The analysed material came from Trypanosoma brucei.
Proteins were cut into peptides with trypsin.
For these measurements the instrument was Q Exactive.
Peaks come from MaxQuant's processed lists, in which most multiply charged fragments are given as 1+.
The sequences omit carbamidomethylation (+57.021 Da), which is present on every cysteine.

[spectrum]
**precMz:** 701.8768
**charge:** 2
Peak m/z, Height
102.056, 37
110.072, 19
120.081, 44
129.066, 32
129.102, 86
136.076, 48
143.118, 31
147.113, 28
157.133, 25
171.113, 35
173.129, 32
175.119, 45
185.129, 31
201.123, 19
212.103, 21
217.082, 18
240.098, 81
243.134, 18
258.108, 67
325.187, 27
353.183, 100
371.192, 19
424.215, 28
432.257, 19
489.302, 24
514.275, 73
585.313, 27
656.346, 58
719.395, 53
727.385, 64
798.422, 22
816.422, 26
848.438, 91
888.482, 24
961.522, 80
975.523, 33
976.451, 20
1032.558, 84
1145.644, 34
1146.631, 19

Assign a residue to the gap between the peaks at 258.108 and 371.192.
Spacing 113.084 -> leucine or isoleucine (L/I), residue mass 113.084.

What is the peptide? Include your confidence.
{"EQLALETETQLK": "99%"}

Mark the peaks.
147.113 y(1), 489.302 y(4), 719.395 y(6), 848.438 y(7), 961.522 y(8), 1032.558 y(9), 1145.644 y(10), 258.108 b(2), 371.192 b(3), 129.102 y(1)-H2O, 240.098 b(2)-H2O, 353.183 b(3)-H2O, 424.215 b(4)-H2O, 102.056 a(1), 157.133 internal-LA-CO, 185.129 internal-LA, 243.134 internal-LE

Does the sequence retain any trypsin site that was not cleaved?
None.

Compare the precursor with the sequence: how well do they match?
Theoretical m/z = 701.8748, thus error = +2.8 ppm.